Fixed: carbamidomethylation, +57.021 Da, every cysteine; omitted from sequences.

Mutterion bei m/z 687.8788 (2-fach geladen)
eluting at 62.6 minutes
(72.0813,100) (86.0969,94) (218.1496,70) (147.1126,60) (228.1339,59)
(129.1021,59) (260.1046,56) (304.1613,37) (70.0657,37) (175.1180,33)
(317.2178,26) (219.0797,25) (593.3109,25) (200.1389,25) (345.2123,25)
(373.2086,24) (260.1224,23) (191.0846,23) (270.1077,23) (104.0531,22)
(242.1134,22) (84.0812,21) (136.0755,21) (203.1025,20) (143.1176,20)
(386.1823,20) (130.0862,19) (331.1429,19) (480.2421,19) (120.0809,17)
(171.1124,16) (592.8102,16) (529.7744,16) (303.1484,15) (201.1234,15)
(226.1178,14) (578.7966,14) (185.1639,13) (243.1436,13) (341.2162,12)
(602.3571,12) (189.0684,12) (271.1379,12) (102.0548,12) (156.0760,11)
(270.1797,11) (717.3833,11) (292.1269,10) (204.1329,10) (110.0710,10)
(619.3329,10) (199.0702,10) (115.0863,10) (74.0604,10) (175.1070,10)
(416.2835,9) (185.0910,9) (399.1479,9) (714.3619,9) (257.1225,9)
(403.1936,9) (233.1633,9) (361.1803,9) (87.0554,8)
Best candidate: MRIFAPNEVVAK
Reliability: 90%
Mods: none | Error: -4.3 ppm | Intensity explained: 46% | Bonds covered: 5 of 11 | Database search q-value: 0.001 | Species: Cryptococcus neoformans | Precursor neutral mass: 1373.743 Da | Residues whose order the peaks leave open: M1-A5, P6-E8
Peak labels: 147.1126 is y1, 218.1496 is y2, 317.2178 is y3, 416.2835 is y4, 619.3329 is b5, 480.2421 is b8++, 529.7744 is b9++, 129.1021 is y1-H2O, 130.0862 is y1-NH3, 200.1389 is y2-H2O, 201.1234 is y2-NH3, 270.1797 is int. VVA, 70.0657 is imm(P), 72.0813 is imm(V), 84.0812 is imm(K-NH3), 86.0969 is imm(L/I), 87.0554 is imm(N), 102.0548 is imm(E), 104.0531 is imm(M), 120.0809 is imm(F)

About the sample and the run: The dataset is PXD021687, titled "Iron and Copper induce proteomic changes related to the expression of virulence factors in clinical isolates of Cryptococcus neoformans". Sampled organism(s): Cryptococcus neoformans VNI. The digest was prepared with trypsin. The instrument was Q Exactive HF.